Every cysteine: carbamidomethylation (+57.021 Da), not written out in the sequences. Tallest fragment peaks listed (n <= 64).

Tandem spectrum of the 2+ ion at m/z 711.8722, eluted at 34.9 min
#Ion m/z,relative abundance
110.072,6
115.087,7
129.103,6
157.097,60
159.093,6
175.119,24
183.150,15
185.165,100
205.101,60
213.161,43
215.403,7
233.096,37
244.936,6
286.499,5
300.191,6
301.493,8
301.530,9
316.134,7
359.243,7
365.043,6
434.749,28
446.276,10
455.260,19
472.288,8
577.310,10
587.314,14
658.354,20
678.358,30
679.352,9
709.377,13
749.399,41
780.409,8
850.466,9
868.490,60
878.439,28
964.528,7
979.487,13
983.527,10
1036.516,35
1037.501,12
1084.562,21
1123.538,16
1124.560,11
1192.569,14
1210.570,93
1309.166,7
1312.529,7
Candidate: LVSSGTEATMSAIR (confidence 90%)
Molecular formula: C58H103N17O22S | Monoisotopic mass: 1421.7184 Da | Mass error: +8.0 ppm | Matched intensity: 58% | Bond coverage: 11 of 13 | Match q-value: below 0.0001 | Source protein: Glutamate-1-semialdehyde 2,1-aminomutase (hemL, A0ABY6IBV6) | Location: 120-133 | Organism: Streptomyces peucetius
Annotated peaks: 175.12 (y1); 185.17 (a2); 205.10 (int. TM-CO); 213.16 (b2); 233.10 (int. TM); 300.19 (b3); 359.24 (y3); 446.28 (y4); 577.31 (y5); 678.36 (y6); 749.40 (y7); 878.44 (y8); 979.49 (y9); 1036.52 (y10); 1123.54 (y11); 1192.57 (y12-H2O); 1210.57 (y12)

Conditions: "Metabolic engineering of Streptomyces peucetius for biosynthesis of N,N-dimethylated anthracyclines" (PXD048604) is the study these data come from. The analysed material came from Streptomyces peucetius subsp. caesius. Protein digestion was performed with trypsin. Which instrument and fragmentation? Q Exactive HF and HCD.